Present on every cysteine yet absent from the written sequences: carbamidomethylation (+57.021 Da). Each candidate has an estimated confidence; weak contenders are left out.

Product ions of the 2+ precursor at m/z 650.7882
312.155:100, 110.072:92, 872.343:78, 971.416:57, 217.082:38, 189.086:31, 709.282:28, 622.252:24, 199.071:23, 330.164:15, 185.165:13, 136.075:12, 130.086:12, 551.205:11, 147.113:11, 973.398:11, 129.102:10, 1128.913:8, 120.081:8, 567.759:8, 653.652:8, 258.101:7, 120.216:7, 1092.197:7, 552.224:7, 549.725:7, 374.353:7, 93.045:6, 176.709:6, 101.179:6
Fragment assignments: [(147.113, "y1"), (551.205, "y4"), (622.252, "y5"), (709.282, "y6"), (872.343, "y7"), (971.416, "y8"), (217.082, "b2"), (330.164, "b3"), (129.102, "y1-H2O"), (130.086, "y1-NH3"), (199.071, "b2-H2O"), (312.155, "b3-H2O"), (189.086, "a2"), (136.075, "immonium Y")]
Proposed peptides:
#1 DTIVYSACEDK - 0.99
Intensity explained: 69%
Cleavages seen: 7 of 10
Observed mass: 1299.562 Da

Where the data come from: Conditions of this sample: organism: Helicobacter pylori. Proteolysis was carried out with trypsin.